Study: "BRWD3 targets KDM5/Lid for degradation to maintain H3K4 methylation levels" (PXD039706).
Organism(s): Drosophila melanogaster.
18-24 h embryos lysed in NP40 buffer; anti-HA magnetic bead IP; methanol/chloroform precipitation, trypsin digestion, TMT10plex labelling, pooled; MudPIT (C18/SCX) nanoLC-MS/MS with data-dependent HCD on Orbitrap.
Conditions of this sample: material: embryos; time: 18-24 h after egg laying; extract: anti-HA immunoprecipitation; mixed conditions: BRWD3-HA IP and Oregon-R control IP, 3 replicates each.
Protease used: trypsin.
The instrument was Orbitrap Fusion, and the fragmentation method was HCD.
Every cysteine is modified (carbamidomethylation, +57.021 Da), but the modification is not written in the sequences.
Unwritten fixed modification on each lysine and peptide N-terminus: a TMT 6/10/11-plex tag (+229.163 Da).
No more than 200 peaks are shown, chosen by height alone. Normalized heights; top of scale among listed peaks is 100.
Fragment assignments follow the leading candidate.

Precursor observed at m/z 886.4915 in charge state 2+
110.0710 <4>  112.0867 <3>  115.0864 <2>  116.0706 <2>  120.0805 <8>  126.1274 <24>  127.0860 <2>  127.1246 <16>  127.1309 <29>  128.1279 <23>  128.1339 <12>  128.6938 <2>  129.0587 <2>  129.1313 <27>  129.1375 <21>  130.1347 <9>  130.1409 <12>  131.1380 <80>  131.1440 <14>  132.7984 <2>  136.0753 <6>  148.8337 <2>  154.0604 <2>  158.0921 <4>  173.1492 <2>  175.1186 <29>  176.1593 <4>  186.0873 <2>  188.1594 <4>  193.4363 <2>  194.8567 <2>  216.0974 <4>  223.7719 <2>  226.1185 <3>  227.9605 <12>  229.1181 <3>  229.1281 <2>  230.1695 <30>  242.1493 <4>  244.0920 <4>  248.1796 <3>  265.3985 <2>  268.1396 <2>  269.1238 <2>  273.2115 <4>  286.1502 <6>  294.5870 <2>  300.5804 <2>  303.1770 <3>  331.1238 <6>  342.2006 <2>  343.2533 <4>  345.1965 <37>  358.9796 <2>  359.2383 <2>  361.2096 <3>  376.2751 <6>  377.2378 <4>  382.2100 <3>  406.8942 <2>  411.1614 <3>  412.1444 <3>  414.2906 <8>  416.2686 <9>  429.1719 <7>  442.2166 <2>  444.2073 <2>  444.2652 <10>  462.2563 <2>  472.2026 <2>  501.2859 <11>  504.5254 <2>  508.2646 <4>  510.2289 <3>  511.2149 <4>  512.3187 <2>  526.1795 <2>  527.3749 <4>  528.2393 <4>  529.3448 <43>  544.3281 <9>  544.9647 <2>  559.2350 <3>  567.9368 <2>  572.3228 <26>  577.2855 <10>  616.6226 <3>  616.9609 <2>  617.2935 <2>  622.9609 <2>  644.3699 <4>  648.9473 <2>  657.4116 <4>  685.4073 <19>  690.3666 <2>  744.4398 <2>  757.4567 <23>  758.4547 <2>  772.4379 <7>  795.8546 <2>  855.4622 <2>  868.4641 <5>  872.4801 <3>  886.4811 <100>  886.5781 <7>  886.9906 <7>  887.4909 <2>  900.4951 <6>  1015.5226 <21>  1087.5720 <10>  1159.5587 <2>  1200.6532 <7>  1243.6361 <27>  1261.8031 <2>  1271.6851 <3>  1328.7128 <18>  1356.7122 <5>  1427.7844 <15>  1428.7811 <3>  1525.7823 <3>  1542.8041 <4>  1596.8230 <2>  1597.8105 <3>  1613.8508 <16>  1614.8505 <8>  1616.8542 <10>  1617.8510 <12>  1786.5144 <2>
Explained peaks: 131.1380 [reporter ion] | 529.3448 [y4+] | 345.1965 [b1+] | 230.1695 [tag ion] | 175.1186 [y1+] | 127.1309 [reporter ion] | 1243.6361 [b10+] | 129.1313 [reporter ion] | 572.3228 [b4+] | 126.1274 [reporter ion] | 128.1279 [reporter ion] | 757.4567 [y6+] | 1015.5226 [b8+] | 129.1375 [reporter ion] | 685.4073 [b5+] | 1328.7128 [y12+] | 127.1246 [reporter ion] | 1427.7844 [y13+] | 131.1440 [reporter ion] | 128.1339 [reporter ion] | 130.1409 [reporter ion] | 501.2859 [b3+] | 444.2652 [b2+] | 1087.5720 [y9+] | 544.3281 [a4+] | 130.1347 [reporter ion] | 1200.6532 [y10+] | 772.4379 [b6+] | 331.1238 [internal-SQD] | 286.1502 [y2-NH3+] | 900.4951 [b7+] | 1356.7122 [b11+] | 242.1493 [internal-LQ] | 244.0920 [internal-QD] | 216.0974 [internal-SQ] | 158.0921 [y1-NH3+] | 657.4116 [a5+] | 644.3699 [y5+] | 1271.6851 [y11+] | 112.0867 [R-NH3 immonium] | 872.4801 [y7+] | 1428.7811 [y13+ 13C] | 303.1770 [y2+] | 229.1181 [internal-DI] | 758.4547 [y6+ 13C] | 472.2026 [internal-QDID] | 744.4398 [a6+] | 855.4622 [y7-NH3+] | 512.3187 [y4-NH3+] | 444.2073 [internal-LSQD] | 342.2006 [internal-IDL]
Peptide matches:
* DVGALSQDIDLLQR: 0.99
PTMs: only the fixed ones
Error: +0.3 ppm
Intensity explained: 64%
Backbone bonds with an ion: 13 of 13
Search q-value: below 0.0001
Protein: Centrosomal protein 135kDa, isoform B (Cep135, M9MSL4)
Residues: 261-274
Neutral mass: 1770.968 Da